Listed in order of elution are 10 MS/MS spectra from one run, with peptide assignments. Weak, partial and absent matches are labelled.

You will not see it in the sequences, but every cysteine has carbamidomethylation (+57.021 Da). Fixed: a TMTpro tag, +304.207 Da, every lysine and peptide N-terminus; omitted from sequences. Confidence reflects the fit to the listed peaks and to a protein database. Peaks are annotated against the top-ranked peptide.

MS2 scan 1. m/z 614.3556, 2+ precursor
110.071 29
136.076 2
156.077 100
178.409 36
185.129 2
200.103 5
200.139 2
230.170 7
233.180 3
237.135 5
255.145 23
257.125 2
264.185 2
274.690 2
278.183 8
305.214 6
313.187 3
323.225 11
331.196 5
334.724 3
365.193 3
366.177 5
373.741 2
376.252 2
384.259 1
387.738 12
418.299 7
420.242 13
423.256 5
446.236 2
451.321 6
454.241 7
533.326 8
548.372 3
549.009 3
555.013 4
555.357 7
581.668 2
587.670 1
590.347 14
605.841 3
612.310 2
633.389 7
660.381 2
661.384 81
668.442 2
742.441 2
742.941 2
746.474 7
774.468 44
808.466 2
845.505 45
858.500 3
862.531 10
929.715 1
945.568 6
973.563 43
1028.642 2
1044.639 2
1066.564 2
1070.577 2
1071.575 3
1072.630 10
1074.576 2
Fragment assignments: H immonium = 110.07; y1 = 156.08; internal AI = 185.13; internal AQ = 200.10; y2-H2O = 237.14; y2 = 255.15; intact tag = 305.21; internal IAQ = 313.19; y3-H2O = 365.19; y3-NH3 = 366.18; b1 = 420.24; y4 = 454.24; b2 = 533.33; b3 = 590.35; p-NH3++ = 605.84; a4 = 633.39; b4 = 661.38; a5 = 746.47; b5 = 774.47; y8 = 808.47; b6 = 845.51; a7 = 945.57; b7 = 973.56; a8 = 1044.64; b8 = 1072.63
Sequence: DIGAIAQVH
Match probability: 0.95

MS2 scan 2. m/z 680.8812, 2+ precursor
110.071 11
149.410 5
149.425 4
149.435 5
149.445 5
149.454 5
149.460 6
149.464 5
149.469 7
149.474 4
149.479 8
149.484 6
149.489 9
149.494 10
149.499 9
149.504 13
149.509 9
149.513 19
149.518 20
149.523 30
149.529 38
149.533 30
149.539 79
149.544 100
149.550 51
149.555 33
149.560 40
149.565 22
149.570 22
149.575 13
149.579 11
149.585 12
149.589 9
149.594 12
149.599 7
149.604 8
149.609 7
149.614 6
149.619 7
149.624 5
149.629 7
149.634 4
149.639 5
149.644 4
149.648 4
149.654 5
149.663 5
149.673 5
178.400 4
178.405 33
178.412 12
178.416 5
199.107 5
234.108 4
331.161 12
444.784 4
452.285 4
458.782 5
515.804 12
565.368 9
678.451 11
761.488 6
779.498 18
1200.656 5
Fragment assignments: H immonium = 110.07; y2 = 234.11; y3 = 331.16; b1 = 452.29; b5++ = 458.78; b6++ = 515.80; b2 = 565.37; b3 = 678.45; b4-H2O = 761.49; b4 = 779.50
Sequence: FLITHNPTN
Match probability: 0.80

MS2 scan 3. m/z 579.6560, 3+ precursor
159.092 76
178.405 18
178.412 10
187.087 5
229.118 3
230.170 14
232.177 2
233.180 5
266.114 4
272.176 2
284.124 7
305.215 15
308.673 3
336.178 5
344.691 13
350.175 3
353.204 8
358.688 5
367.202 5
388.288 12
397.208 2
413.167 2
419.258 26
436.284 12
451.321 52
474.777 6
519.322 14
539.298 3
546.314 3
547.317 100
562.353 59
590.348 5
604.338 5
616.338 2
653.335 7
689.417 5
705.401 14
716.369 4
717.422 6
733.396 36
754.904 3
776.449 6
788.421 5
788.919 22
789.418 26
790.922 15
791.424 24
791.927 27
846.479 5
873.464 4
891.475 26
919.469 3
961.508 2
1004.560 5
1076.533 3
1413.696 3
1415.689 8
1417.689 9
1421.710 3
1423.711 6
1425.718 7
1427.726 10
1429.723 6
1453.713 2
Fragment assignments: W immonium = 159.09; internal ID = 229.12; intact tag = 305.22; b1 = 419.26; y1 = 451.32; a2 = 519.32; b2 = 547.32; y2-H2O = 562.35; a3 = 705.40; b3-NH3 = 716.37; b3 = 733.40; y4 = 776.45; b4 = 846.48; y5-H2O = 873.46; y5 = 891.48; b5 = 961.51; y6 = 1004.56
Sequence: NQWIDN[-17.0265]VEK
Match probability: 0.70

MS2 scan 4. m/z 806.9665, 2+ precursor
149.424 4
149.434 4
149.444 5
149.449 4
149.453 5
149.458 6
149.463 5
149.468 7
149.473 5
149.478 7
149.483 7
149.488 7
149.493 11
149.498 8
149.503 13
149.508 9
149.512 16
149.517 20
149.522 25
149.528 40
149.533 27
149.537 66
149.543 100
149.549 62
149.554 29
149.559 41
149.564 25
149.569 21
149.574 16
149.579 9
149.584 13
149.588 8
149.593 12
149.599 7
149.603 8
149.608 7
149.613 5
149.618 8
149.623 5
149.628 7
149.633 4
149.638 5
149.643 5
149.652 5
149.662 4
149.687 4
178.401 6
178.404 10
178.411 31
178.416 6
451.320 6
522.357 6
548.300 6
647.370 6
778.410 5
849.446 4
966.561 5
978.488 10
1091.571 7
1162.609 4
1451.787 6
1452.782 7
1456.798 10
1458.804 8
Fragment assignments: y1 = 451.32; y2 = 522.36; b2 = 548.30; b3 = 647.37; b4 = 778.41; b5 = 849.45; y6 = 966.56; b6 = 978.49; b7 = 1091.57; b8 = 1162.61
Sequence: NEVMAELAK
Match probability: 0.85
Protein match: Glutaredoxin-3 (GLRX3, O76003)

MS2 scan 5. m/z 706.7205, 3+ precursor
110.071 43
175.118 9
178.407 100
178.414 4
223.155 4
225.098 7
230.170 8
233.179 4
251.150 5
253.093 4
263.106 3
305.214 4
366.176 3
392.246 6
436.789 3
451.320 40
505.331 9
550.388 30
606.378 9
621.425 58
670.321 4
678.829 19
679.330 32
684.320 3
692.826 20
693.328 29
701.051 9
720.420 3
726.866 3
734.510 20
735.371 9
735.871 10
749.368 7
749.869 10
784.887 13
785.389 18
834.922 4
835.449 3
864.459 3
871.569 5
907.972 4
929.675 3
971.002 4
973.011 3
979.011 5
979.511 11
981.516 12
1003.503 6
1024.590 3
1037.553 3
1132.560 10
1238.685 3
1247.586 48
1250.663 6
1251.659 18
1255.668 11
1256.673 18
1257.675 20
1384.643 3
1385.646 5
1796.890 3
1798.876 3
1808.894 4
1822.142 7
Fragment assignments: H immonium = 110.07; internal HL-CO = 223.16; internal DH-CO = 225.10; internal HL = 251.15; internal DH = 253.09; intact tag = 305.21; internal DHL = 366.18; b1 = 392.25; y1 = 451.32; b2 = 505.33; y2 = 550.39; b3 = 606.38; y3 = 621.43; b9-NH3++ = 684.32; b9++ = 692.83; b9++ M+1 = 693.33; p-NH3+++ = 701.05; b4 = 720.42; y4 = 734.51; b10++ = 749.37; b10++ M+1 = 749.87; b11++ = 784.89; b11++ M+1 = 785.39; b5 = 835.45; y5 = 871.57; b7 = 1132.56; b8 = 1247.59; b9 = 1384.64; b9 M+1 = 1385.65
Sequence: SLTNDWE[-18.0106]DHLAVK
Match probability: 0.50
Competing matches: SLTND[-18.0106]WEDHLAVK [0.20]; SLTNDWED[-18.0106]HLAVK [0.15]
Same sequence; the site is what is uncertain.

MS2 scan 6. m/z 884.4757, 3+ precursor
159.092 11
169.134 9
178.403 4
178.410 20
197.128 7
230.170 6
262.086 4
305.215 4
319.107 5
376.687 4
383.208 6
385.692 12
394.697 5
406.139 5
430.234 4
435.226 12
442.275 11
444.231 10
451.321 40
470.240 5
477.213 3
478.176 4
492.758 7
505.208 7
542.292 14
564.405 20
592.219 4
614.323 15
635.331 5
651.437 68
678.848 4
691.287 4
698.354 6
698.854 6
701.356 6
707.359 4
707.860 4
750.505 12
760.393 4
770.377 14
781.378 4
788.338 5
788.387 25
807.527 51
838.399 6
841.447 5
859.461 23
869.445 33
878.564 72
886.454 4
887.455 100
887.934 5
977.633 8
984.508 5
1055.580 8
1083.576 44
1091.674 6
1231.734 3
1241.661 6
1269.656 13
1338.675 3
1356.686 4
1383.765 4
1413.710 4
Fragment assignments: W immonium = 159.09; internal VP-CO = 169.13; internal VP = 197.13; internal M[+15.9949]N = 262.09; intact tag = 305.22; internal GM[+15.9949]N = 319.11; internal PVW = 383.21; b5-H2O++ = 385.69; b5++ = 394.70; internal SGM[+15.9949]N = 406.14; b6-H2O++ = 435.23; b1 = 442.28; b6++ = 444.23; y1 = 451.32; internal PVWS = 470.24; internal WSGM[+15.9949] = 478.18; b7++ = 492.76; b8++ = 542.29; y2 = 564.41; b3 = 614.32; b9++ = 635.33; y3 = 651.44; b10++ = 678.85; b11-H2O++ = 698.35; b11-H2O++ M+1 = 698.85; b4 = 701.36; b11++ = 707.36; b11++ M+1 = 707.86; y4 = 750.51; a5 = 760.39; b5-H2O = 770.38; b5 = 788.39; y5 = 807.53; a6 = 859.46; b6-H2O = 869.45; y6 = 878.56; b6 = 887.46; y7 = 977.63; b7 = 984.51; a8 = 1055.58; b8 = 1083.58; y8 = 1091.67; y10-CH4SO = 1231.73; a9 = 1241.66; b9 = 1269.66; b10-H2O = 1338.68; b10 = 1356.69; b11 = 1413.71
Sequence: HGDSSVPVWSGM[+15.9949]NVAGVSLK
Match probability: 0.99
Protein match: L-lactate dehydrogenase A chain (LDHA, P00338)

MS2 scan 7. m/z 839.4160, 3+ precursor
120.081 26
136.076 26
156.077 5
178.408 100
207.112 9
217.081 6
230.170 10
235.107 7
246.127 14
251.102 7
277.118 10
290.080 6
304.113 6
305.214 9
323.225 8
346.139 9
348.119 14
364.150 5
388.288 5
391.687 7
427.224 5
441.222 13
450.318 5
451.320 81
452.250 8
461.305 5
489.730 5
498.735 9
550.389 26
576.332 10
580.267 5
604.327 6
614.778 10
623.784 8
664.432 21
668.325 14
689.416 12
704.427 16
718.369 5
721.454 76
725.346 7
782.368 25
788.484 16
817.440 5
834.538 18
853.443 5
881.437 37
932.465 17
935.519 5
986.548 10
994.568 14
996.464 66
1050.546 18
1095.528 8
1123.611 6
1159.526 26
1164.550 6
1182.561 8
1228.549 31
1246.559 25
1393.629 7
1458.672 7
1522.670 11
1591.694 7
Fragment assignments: F immonium = 120.08; Y immonium = 136.08; internal SF-CO = 207.11; internal TD = 217.08; internal SF = 235.11; internal YS = 251.10; internal FE = 277.12; internal EC = 290.08; intact tag = 305.21; internal SFE-H2O = 346.14; internal SFE = 364.15; y1 = 451.32; b1 = 452.25; y2 = 550.39; b3-CH4SO = 604.33; y3 = 664.43; b3 = 668.33; y4-NH3 = 704.43; b5-CH4SO = 718.37; y4 = 721.45; b4 = 725.35; b5 = 782.37; b6-CH4SO = 817.44; y5 = 834.54; a6 = 853.44; b6 = 881.44; b7-CH4SO = 932.47; y6 = 994.57; b7 = 996.46; b8-CH4SO = 1095.53; y7 = 1123.61; b8 = 1159.53; b9-CH4SO = 1182.56; b9-H2O = 1228.55; b9 = 1246.56; b10 = 1393.63; b11-CH4SO = 1458.67; b11 = 1522.67
Sequence: M[+15.9949]TDGGVDYSFECIGNVK
Match probability: 0.99
Protein match: Alcohol dehydrogenase class-3 (ADH5, P11766)

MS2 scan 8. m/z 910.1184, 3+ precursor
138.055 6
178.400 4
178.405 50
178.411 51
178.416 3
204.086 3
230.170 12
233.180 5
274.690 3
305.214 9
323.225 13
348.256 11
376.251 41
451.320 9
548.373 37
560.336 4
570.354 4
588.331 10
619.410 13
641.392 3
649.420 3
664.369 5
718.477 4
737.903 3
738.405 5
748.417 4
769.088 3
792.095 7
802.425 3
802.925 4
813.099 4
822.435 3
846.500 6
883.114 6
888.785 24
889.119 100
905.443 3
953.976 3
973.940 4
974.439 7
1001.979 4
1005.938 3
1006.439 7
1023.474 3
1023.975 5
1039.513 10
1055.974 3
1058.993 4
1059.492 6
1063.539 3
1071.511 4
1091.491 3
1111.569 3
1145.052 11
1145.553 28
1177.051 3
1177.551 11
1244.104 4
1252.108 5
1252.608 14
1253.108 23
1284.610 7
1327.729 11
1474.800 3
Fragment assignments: -
Sequence: not identified

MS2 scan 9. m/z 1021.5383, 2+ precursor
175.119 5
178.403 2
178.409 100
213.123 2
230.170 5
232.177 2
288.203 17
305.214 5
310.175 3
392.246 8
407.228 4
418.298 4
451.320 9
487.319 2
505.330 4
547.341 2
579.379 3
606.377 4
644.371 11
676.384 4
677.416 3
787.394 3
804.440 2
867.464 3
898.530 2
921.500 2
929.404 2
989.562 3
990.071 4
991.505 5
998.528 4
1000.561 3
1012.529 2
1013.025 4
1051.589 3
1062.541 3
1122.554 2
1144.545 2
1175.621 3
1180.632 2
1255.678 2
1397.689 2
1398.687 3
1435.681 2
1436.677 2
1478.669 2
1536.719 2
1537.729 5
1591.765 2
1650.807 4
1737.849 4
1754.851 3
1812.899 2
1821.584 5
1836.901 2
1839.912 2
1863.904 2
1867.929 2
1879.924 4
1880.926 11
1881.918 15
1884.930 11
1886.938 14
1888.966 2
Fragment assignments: intact tag = 305.21; b1 = 418.30; y1 = 451.32; b2 = 547.34; y2 = 579.38; b3 = 676.38; y4 = 867.46; b5 = 991.51; p-NH3++ = 1013.03; y6 = 1051.59; b6 = 1062.54; b7 = 1175.62; y7 = 1180.63; b10 = 1591.77
Sequence: LEEWEALCQQK
Match probability: 0.90
Protein match: Cell cycle and apoptosis regulator protein 2 (CCAR2, Q8N163)

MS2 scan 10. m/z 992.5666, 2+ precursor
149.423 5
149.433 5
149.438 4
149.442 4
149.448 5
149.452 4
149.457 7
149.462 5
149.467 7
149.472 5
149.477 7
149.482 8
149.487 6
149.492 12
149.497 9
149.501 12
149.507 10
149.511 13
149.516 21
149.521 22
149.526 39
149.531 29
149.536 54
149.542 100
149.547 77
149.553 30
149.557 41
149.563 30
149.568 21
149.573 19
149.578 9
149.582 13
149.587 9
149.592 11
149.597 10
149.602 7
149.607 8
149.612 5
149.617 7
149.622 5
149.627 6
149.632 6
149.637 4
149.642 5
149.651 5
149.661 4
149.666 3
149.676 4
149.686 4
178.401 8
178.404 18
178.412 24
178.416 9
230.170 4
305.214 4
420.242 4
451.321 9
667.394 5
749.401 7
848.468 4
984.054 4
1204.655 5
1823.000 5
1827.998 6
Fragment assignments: intact tag = 305.21; b1 = 420.24; y1 = 451.32; y3 = 667.39; b4 = 749.40; b5 = 848.47
Sequence: DTIDVLNQISEK isolated at M+1
Match probability: 0.30

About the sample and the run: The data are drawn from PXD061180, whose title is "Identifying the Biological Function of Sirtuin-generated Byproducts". Taxonomy: Homo sapiens. The sample: strain: HCT116; material: cell lysate; extract: soluble fraction after 48-58 °C heat gradient; multiplexed treatments: water control, O-acetyl-ADP-ribose, ADP-ribose, nicotinamide, NAD, AMP (1 mM each). enzyme=trypsin. Fragment spectra were generated by HCD and measured on Orbitrap Fusion Lumos.